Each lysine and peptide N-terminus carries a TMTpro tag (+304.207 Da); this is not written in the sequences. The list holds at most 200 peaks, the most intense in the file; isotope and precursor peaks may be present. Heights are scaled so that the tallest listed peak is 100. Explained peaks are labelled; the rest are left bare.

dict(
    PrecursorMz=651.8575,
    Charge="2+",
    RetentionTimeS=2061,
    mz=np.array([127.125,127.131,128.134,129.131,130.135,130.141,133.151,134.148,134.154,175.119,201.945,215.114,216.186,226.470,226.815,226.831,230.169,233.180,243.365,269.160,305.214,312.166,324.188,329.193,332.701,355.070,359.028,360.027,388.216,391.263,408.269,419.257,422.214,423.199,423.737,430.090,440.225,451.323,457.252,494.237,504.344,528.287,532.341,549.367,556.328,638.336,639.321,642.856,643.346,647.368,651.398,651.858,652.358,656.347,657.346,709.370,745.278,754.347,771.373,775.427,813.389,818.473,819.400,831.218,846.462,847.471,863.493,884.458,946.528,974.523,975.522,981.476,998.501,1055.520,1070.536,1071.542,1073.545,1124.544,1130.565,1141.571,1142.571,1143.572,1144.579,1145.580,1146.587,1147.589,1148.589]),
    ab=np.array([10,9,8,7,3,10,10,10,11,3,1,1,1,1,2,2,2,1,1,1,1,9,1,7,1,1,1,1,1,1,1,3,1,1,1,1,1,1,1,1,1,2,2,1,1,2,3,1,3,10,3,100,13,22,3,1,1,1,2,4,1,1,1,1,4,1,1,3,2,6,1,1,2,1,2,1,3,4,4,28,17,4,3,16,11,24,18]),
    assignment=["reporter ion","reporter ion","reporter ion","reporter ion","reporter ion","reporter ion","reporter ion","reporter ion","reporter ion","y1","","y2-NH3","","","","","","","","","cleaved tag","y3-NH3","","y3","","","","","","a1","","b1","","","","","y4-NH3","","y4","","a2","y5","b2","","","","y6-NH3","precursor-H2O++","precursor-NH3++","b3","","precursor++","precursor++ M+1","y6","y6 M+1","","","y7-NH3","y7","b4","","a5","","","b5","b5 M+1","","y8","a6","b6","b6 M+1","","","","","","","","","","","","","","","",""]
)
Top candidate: NLDQAQPGR, secure
Modifications: only the fixed ones | Chemical formula: C48[13C]7H92N16[15N]2O18 | Monoisotopic mass: 1301.7013 Da | Cleavages seen: 7 of 8 | Precursor neutral mass: 1301.700 Da

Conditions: The proteins were cleaved with trypsin. The instrument in this experiment was Orbitrap Fusion Lumos.